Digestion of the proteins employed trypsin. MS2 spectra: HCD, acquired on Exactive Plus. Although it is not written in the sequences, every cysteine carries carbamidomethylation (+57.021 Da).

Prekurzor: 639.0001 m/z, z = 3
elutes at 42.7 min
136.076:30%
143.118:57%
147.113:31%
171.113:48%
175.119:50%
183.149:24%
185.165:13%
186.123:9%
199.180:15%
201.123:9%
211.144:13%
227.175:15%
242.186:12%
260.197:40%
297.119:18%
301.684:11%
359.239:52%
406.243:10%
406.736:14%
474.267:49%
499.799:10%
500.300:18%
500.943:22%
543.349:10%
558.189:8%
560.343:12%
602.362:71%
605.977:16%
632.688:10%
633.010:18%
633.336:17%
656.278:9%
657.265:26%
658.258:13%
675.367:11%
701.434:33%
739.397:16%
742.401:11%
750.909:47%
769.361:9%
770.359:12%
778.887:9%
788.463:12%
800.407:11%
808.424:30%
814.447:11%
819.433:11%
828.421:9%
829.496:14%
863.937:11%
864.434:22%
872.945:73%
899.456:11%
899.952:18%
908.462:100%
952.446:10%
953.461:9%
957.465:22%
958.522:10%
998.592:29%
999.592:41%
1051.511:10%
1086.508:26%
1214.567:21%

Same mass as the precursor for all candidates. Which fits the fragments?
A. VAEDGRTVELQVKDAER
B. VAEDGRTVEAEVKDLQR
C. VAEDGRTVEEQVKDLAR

Candidate C. The number of matched b and y ions is 9 for A, 9 for B and 18 for C.

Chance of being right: 0.99
Matched peaks: 143.118 a2; 171.113 b2; 175.119 y1; 201.123 int(TV); 301.684 y5^2+; 359.239 y3; 406.243 y7-H2O^2+; 406.736 y7-NH3^2+; 474.267 y4; 602.362 y5; 605.977 y16^3+; 701.434 y6; 742.401 y13-NH3^2+; 750.909 y13^2+; 778.887 b14^2+; 808.424 y14^2+; 828.421 b8; 829.496 y7; 863.937 y15-H2O^2+; 864.434 y15-NH3^2+; 872.945 y15^2+; 899.456 y16-H2O^2+; 899.952 y16-NH3^2+; 908.462 y16^2+; 957.465 b9; 958.522 y8; 1086.508 b10; 1214.567 b11